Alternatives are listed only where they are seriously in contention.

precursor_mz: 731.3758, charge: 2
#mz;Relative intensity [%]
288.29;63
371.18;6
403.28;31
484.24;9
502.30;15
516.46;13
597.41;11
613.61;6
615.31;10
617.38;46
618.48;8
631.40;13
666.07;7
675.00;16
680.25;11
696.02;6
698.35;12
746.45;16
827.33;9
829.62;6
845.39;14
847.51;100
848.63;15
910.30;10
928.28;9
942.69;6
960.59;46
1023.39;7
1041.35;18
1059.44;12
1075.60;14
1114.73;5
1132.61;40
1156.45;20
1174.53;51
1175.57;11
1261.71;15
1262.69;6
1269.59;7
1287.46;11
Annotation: 288.29 [y2]; 403.28 [y3]; 516.46 [y4]; 617.38 [y5]; 746.45 [y6]; 847.51 [y7]; 960.59 [y8]; 1075.60 [y9]; 1132.61 [y10]; 1261.71 [y11]; 631.40 [y11^2+]; 675.00 [y12^2+]; 502.30 [b5]; 615.31 [b6]; 845.39 [b8]; 1059.44 [b10]; 1174.53 [b11]; 829.62 [y7-18]; 942.69 [y8-18]; 1114.73 [y10-18]; 666.07 [y12-18^2+]; 484.24 [b5-18]; 597.41 [b6-18]; 698.35 [b7-18]; 827.33 [b8-18]; 1269.59 [b12-18]; 618.48 [y5 isotope]; 848.63 [y7 isotope]; 1175.57 [b11 isotope]; 1262.69 [y11 isotope]
Rank 1: ISEGDLTETIDIR
Estimated probability: 0.99
Modifications: none; Chemical formula: C61H104N16O25; Explained intensity: 86%; Backbone bonds with an ion: 11 of 12; From protein: Methyl-accepting chemotaxis protein McpA (mcpA, P39214); Residues: 319-331; Taxon: Bacillus subtilis

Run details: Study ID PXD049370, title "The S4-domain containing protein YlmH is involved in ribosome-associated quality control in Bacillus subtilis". Sampled organism(s): Bacillus subtilis subsp. subtilis str. 168. The study looks for new ribosome rescue factors in Bacillus subtilis and identifies YlmH as a ribosome-associated quality control factor. Proteomics of anti-FLAG pull-downs (YlmH-FLAG, other tagged proteins and an untagged control) confirmed that YlmH co-purifies with 50S ribosomal subunit proteins. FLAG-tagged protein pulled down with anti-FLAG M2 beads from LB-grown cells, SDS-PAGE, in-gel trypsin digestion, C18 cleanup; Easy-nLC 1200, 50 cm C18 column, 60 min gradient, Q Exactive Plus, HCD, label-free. Recorded for this sample: strain: 168; material: cells; medium: LB; extract: anti-FLAG affinity pull-down, in-gel tryptic digest. The protein sample was treated with trypsin for digestion. The spectra were recorded on Q Exactive Plus. The fragment scans are low resolution (about ±0.5 m/z).